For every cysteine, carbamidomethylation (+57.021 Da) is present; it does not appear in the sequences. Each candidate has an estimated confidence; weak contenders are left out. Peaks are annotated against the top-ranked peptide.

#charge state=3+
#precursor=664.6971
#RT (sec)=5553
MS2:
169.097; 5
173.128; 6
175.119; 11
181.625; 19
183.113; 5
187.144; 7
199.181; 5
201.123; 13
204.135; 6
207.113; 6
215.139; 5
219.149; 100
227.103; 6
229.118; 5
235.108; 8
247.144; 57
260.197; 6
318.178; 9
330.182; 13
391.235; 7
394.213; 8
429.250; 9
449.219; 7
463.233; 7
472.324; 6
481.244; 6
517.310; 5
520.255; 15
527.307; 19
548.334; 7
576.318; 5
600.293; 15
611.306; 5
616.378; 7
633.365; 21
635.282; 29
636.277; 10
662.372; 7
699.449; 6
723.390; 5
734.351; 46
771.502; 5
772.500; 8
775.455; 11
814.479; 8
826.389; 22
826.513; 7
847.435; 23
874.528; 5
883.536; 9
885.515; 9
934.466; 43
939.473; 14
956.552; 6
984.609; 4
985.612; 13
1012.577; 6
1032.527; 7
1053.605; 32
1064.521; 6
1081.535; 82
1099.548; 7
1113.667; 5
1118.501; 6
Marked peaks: {"175.119": "y1 +R", "472.324": "y4 +ALL", "699.449": "y6 +QV", "814.479": "y7 +D", "885.515": "y8 +A", "956.552": "y9 +A", "1053.605": "y10 +P", "527.307": "y10^2+", "600.293": "b5", "826.389": "b7 +PE", "939.473": "b8 +L"}
ID: HAPFFPELPAADQVALLR 99%
Modified residues: none | Formula: C94H142N24O24 | Calculated monoisotopic mass: 1991.0629 Da | Precursor error: +3.3 ppm | Intensity explained: 17% | Bond coverage: 9 of 17 | Protein match: Nuclear receptor subfamily 2 group F member 6 (Nr2f6, A0A3L7IE88) | Residues: 206-223 | Taxon: Cricetulus griseus | Residues whose order the peaks leave open: H1-F5, P6-E7, Q13-V14, A15-L17

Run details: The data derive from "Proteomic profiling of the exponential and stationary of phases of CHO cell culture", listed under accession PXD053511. The sample analysed here came from Cricetulus griseus. Digestion protease: trypsin. Fragmentation by HCD; spectra measured on Orbitrap Eclipse.